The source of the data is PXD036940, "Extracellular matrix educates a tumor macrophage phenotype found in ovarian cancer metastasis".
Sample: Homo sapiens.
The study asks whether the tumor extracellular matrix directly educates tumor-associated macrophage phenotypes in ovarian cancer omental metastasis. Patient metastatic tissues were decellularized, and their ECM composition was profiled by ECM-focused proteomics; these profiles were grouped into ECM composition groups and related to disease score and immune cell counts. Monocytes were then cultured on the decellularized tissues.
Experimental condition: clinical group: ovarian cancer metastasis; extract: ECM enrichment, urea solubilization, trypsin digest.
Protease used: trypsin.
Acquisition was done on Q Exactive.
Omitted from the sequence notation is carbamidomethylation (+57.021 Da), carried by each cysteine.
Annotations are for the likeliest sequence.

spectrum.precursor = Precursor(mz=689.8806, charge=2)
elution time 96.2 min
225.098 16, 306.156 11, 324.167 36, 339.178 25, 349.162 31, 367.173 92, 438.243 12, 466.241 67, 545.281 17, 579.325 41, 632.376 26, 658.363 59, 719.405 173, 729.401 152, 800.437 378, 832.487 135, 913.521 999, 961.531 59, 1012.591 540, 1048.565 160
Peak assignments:
| m/z | ion |
|---|---|
| 545.281 | y5 |
| 658.363 | y6 +L |
| 729.401 | y7 +A |
| 800.437 | y8 +A |
| 913.521 | y9 +L |
| 1012.591 | y10 +V |
| 367.173 | b3 +(carb)-VSH |
| 466.241 | b4 +V |
| 579.325 | b5 +L |
| 349.162 | b3-H2O |
| 339.178 | a3 |
| 438.243 | a4 |
| 225.098 | int(SH) |
| 306.156 | int(SHV-H2O) |
| 324.167 | int(SHV) |
Best match: (carb)-VSHVLAALQAGNR - 75%
Precursor neutral mass: 1377.747 Da